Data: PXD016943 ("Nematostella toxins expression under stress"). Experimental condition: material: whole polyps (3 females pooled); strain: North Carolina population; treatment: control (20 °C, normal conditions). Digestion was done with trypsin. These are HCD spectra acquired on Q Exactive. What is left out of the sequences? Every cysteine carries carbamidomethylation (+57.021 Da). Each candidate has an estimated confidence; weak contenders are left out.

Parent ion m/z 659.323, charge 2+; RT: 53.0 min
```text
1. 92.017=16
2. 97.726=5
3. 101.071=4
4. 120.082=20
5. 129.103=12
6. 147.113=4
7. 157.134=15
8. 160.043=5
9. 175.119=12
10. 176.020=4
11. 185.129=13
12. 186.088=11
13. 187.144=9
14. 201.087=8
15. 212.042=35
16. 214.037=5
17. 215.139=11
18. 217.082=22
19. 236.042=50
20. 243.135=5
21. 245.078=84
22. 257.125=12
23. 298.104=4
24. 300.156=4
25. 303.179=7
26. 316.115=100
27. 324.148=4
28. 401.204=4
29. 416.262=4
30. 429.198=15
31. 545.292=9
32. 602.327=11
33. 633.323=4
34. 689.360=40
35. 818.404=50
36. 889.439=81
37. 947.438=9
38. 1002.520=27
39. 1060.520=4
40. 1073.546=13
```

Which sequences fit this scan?
1. DEALAESGELQR (99%)

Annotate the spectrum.
101.071 is Imm-Q; 157.134 is internal AL-CO; 175.119 is y1; 185.129 is internal AL; 201.087 is internal EA; 215.139 is internal EL-CO; 217.082 is a2; 243.135 is internal EL; 245.078 is b2; 298.104 is b3-H2O; 300.156 is internal GEL; 303.179 is y2; 316.115 is b3; 401.204 is a4; 416.262 is y3; 429.198 is b4; 602.327 is y5; 689.360 is y6; 818.404 is y7; 889.439 is y8; 1002.520 is y9